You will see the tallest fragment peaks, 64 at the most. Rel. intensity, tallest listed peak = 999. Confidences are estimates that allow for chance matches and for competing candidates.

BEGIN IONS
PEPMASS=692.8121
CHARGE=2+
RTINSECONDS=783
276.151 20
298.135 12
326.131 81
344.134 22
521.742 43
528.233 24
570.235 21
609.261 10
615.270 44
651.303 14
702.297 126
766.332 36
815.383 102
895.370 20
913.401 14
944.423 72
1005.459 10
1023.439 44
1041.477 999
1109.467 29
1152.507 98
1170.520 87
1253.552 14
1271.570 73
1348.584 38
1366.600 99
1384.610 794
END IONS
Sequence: [+42.0106]-ATEPEISSHDEK, probability 0.99
Modified residues: acetylation on the N-terminus | Formula: C57H89N15O25 | Theoretical neutral mass: 1383.6154 Da | Intensity explained: 88% | Cleavages seen: 9 of 11 | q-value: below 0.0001 | Protein match: Major facilitator superfamily (MFS) profile domain-containing protein (PDIGIT_LOCUS11142, A0A9W4UL78) | Position in protein: 2-13 | Organism: Periconia digitata | Residues whose order the peaks leave open: H9-D10, E11-K12
Identified fragments:
| m/z | ion |
|---|---|
| 276.151 | y2 |
| 528.233 | y4 |
| 615.270 | y5 |
| 702.297 | y6 |
| 815.383 | y7 |
| 944.423 | y8 |
| 1041.477 | y9 |
| 1170.520 | y10 |
| 1271.570 | y11 |
| 570.235 | b5 |
| 1109.467 | b10 |
| 1152.507 | y10-H2O |
| 1253.552 | y11-H2O |
| 326.131 | b3-H2O |
| 1384.610 | parent |
| 651.303 | int. PEISSH |

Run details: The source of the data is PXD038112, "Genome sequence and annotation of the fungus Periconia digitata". The sample under study is from Periconia digitata. The sample: strain: Y3 (CNCM I-4278); material: mycelium. The enzyme used for digestion was trypsin. Spectra were acquired on timsTOF Pro.